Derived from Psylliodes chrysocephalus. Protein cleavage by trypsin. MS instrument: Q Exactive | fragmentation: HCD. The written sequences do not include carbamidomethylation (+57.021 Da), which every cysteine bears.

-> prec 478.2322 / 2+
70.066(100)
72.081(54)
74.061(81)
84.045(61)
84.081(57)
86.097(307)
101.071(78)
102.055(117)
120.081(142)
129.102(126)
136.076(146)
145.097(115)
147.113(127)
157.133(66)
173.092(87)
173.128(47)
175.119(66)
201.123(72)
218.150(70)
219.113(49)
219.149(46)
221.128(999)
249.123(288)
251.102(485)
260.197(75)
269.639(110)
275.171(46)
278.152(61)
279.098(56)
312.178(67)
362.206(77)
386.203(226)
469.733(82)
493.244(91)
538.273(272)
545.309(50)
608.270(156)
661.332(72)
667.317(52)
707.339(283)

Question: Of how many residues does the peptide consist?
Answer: The peptide has 8 residues.

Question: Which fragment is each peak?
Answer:
m/z 147.113: y1+ +K
m/z 275.171: y2+ +Q
m/z 362.206: y3+ +S
m/z 493.244: y4+ +M
m/z 608.270: y5+ +D
m/z 707.339: y6+ +V
m/z 249.123: b2+ +TF
m/z 129.102: y1-H2O+
m/z 74.061: a1+
m/z 221.128: a2+
m/z 72.081: immonium V
m/z 84.045: immonium Q-NH3
m/z 84.081: immonium K-NH3
m/z 101.071: immonium Q
m/z 120.081: immonium F

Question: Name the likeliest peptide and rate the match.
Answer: TFVDMSQK
Confidence: 99%

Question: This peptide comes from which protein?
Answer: Trehalase (PSYICH_LOCUS11942, A0A9P0D8G7), residues 51 to 58.

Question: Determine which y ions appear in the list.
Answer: y1, y2, y3, y4, y5 and y6.